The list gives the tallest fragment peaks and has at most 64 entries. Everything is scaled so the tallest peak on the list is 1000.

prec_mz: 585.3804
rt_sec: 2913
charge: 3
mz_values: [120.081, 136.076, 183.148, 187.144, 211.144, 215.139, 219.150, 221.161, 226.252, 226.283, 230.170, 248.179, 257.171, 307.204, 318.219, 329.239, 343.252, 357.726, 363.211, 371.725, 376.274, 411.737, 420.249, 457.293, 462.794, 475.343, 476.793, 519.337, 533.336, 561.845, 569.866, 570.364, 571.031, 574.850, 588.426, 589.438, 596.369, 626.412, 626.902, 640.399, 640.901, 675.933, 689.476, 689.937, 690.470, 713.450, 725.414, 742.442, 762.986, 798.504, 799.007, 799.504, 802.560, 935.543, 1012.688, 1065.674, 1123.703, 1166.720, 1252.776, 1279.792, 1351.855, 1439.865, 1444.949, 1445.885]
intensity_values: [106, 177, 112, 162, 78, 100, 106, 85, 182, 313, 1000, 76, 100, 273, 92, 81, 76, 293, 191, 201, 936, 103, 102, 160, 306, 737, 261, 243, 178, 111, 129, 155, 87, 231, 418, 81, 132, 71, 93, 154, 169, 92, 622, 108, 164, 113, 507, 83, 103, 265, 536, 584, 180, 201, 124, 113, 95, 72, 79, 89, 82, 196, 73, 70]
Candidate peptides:
#1 [TMT6plex]-VQREPLLTLVK[TMT6plex] [confident]
Chemical formula: C75[13C]8H146N18[15N]2O20 | Error: -2.1 ppm | Matched intensity: 60% | Bond coverage: 10 of 10 | Precursor neutral mass: 1753.119 Da
Assigned peaks: 230.170 [cleaved tag]; 376.274 [y1]; 475.343 [y2]; 689.476 [y4]; 725.414 [b4-NH3]; 588.426 [y3]; 307.204 [b3²⁺]; 476.793 [b6²⁺]; 574.850 [b8-H2O²⁺]; 371.725 [b4²⁺]; 935.543 [b6-NH3]; 363.211 [b4-NH3²⁺]; 802.560 [y5]; 533.336 [b7²⁺]; 640.901 [y9-NH3²⁺]; 187.144 [internal LT-CO]; 457.293 [b2]; 640.399 [b9²⁺]; 596.369 [b3-NH3]; 1012.688 [y7]; 713.450 [y10²⁺]; 1065.674 [b7]; 183.148 [internal PL-CO]; 689.937 [b10²⁺]; 411.737 [b5-NH3²⁺]; 420.249 [b5²⁺]; 215.139 [internal LT]; 1279.792 [b9]; 742.442 [b4]; 329.239 [b1]; 211.144 [internal PL]; 1166.720 [b8]

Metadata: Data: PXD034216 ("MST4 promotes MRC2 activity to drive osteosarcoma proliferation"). Derived from Homo sapiens. Recorded for this sample: strain: SaOS-2; material: osteosarcoma cells; tmt mix: MST4 overexpression and empty vector control, three replicates each. Proteolysis was carried out with trypsin. The peptide ions were fragmented by HCD; the mass spectrometer was Orbitrap Fusion.